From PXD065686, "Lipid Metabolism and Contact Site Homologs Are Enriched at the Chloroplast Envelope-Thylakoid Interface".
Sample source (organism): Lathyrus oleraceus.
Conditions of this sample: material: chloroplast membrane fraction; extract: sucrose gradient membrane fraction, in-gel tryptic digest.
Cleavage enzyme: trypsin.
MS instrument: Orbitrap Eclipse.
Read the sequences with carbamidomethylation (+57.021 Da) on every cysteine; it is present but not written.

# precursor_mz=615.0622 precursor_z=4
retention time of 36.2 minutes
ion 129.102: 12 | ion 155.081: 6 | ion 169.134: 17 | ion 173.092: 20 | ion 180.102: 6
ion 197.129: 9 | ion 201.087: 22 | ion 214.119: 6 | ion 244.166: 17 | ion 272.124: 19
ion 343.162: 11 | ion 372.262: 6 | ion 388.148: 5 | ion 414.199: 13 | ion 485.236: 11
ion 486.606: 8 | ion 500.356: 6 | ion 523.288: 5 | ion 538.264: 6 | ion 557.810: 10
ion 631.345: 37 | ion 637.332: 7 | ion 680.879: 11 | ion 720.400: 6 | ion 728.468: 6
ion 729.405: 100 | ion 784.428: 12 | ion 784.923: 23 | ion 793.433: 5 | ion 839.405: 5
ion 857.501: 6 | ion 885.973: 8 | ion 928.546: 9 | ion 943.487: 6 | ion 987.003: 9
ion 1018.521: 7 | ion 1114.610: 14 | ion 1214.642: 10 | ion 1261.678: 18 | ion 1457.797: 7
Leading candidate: AEAAAASDGQQPVFGEAEVEKKPK
Est. probability: 0.99
Chemical formula: C106H169N29O38
Calculated mass: 2456.2183 Da
Precursor mass error: +0.6 ppm
Intensity explained: 89%
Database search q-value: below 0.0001
Protein: ADP,ATP carrier protein (KIW84_077087, A0A9D4W1I7)
Stretches of unproven order: A1-E2, G9-Q10, G15-E16, A17-E18, V19-E20, P23-K24
Labelled peaks:
129.10 → y1-H2O
169.13 → int(PV-CO)
173.09 → a2
197.13 → int(PV)
201.09 → b2
214.12 → int(AAA)
244.17 → y2
272.12 → b3
343.16 → b4
372.26 → y3
388.15 → int(SDGQ)
414.20 → b5
485.24 → b6
486.61 → y13^3
500.36 → y4
557.81 → y10^2
631.35 → y11^2
680.88 → y12^2
720.40 → y13-H2O^2
728.47 → y6
729.41 → y13^2
784.43 → y14-H2O^2
784.92 → y14-NH3^2
793.43 → y14^2
885.97 → y16^2
928.55 → y8
943.49 → y17^2
987.00 → y18^2
1114.61 → y10
1261.68 → y11
1457.80 → y13